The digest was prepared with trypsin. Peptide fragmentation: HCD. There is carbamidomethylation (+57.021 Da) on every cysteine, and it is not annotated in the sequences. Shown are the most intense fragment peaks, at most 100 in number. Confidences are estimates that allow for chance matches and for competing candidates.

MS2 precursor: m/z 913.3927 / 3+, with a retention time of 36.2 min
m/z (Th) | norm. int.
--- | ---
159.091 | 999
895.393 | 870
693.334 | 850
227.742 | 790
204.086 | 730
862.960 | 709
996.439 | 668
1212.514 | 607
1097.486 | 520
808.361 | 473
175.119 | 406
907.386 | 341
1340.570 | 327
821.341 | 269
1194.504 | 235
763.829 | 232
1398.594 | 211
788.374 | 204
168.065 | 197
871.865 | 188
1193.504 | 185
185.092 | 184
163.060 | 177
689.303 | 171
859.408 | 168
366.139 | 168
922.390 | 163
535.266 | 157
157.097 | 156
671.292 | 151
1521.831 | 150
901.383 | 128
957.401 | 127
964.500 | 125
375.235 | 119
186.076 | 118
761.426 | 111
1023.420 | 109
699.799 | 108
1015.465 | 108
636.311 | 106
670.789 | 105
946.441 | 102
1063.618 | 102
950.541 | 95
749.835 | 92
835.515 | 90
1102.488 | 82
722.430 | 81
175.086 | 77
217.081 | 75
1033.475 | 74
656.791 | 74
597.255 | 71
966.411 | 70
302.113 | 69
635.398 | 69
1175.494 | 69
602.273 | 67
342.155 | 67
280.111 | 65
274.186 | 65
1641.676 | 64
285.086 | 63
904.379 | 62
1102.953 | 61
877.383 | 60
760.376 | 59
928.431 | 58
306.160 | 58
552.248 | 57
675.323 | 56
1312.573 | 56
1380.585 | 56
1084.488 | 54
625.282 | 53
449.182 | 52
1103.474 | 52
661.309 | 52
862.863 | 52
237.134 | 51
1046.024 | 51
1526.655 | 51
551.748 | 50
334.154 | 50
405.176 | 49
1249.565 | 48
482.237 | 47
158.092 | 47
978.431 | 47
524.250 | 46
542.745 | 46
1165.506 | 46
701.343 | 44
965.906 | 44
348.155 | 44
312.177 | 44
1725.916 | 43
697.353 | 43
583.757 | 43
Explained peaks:
175.119	y(1) +R
274.186	y(2) +V
375.235	y(3) +T
535.266	y(4) +C
636.311	y(5) +T
693.334	y(6) +G
808.361	y(7) +D
895.393	y(8) +S
996.439	y(9) +T
1097.486	y(10) +T
1212.514	y(11) +D
1398.594	y(12) +W
699.799	y(12) 2+
185.092	b(2) +SP
348.155	b(3) +Y
405.176	b(4) +G
552.248	b(5) +F
689.303	b(6) +H
788.374	b(7) +V
859.408	b(8) +A
946.441	b(9) +S
1033.475	b(10) +S
1193.504	b(11) +C
597.255	b(11) 2+
1340.570	b(12) +F
670.789	b(12) 2+
1526.655	b(13) +W
763.829	b(13) 2+
1641.676	b(14) +D
821.341	b(14) 2+
871.865	b(15) 2+ +T
922.390	b(16) 2+ +T
965.906	b(17) 2+ +S
1023.420	b(18) 2+ +D
158.092	y(1)-NH3
675.323	y(6)-H2O
877.383	y(8)-H2O
978.431	y(9)-H2O
1194.504	y(11)-H2O
1380.585	y(12)-H2O
671.292	b(6)-H2O
928.431	b(9)-H2O
1015.465	b(10)-H2O
1175.494	b(11)-H2O
862.863	b(15)-H2O 2+
157.097	a(2)
524.250	a(5)
661.309	a(6)
760.376	a(7)
1165.506	a(11)
1312.573	a(12)
907.386	p-H2O 3+
217.081	internal-DT
237.134	internal-HV
302.113	internal-WD
306.160	internal-FW-CO
334.154	internal-FW
342.155	internal-GFH
449.182	internal-FWD
602.273	internal-PYGFH
701.343	internal-PYGFHV
159.091	immonium W
966.411	b(17) 2+ M+1
Call: SPYGFHVASSCFWDTTSDGTCTVR [0.99]
Calculated monoisotopic mass: 2737.1537 Da; Mass error: +0.9 ppm; Explained intensity: 69%; Backbone bonds with an ion: 22 of 23; Neutral mass: 2737.156 Da; Residues the ladder does not order: S1-P2